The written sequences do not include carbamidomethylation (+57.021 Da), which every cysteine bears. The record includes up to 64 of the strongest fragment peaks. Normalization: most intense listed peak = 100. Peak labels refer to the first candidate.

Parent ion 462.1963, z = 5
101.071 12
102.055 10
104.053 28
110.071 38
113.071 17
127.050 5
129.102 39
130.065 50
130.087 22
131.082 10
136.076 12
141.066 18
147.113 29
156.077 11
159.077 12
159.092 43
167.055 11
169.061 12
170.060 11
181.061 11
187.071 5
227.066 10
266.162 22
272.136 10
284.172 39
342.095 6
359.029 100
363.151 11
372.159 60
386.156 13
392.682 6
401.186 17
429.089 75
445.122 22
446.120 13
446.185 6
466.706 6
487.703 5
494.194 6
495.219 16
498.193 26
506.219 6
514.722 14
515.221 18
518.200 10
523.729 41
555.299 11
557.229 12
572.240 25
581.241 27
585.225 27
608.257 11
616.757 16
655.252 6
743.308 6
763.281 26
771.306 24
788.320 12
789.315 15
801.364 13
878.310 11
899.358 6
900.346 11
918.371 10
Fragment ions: y1 +K 147.113; y2 +H 284.172; y4 +RD 555.299; y6 +MD 801.364; y6++ 401.186; y7++ +M 466.706; y8++ +G 495.219; y9++ +G 523.729; y10++ +D 581.241; y11++ +A 616.757; b6 789.315; b8++ +QG 487.703; y1-H2O 129.102; y1-NH3 130.087; y2-H2O 266.162; y9-H2O++ 514.722; y9-NH3++ 515.221; y10-H2O++ 572.240; b2-H2O 227.066; b3-H2O 342.095; b4-H2O 498.193; b5-H2O 585.225; b6-H2O 771.306; b6-H2O++ 386.156; b7-H2O 899.358; b7-NH3 900.346; a1 102.055; GT-CO internal 131.082; GT-H2O internal 141.066; GT internal 159.077; AD internal 187.071; DR internal 272.136; MDRD internal 518.200; immonium Q 101.071; immonium M 104.053; immonium H 110.071; immonium W 159.092
Ranked matches:
- EDDRSWQGTADGGMMDRDHK	secure, 99%
PTMs: none
Calculated mass: 2305.9440 Da
Share of listed intensity explained: 57%
Bond coverage: 11 of 19
Source protein: Scaffold attachment factor B1 (SAFB, Q15424)
Taxon: Homo sapiens
Neutral mass: 2305.945 Da

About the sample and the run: Source species: Homo sapiens. The protease used was trypsin. Peptide fragmentation: HCD.